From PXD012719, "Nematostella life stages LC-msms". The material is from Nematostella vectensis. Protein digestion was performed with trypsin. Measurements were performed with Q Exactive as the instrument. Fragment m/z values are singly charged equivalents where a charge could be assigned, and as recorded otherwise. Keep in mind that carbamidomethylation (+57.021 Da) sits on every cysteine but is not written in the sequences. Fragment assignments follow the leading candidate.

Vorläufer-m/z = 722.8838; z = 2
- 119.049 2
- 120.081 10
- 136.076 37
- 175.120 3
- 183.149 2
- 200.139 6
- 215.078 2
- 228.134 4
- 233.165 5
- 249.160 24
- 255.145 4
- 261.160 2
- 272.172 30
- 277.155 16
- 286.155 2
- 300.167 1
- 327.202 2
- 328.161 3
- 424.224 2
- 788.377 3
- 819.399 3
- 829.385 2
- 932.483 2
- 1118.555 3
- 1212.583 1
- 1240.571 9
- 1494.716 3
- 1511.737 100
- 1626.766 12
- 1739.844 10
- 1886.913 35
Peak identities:
  819.399 y7
  932.483 y8 +I
  1118.555 y9 +W
  228.134 b2 +NI
  327.202 b3 +V
  200.139 a2
Peptide matches:
1. NIVWIAECIAQK	90%
Cleavages seen: 4 of 11; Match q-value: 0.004; Protein's organism: Nematostella vectensis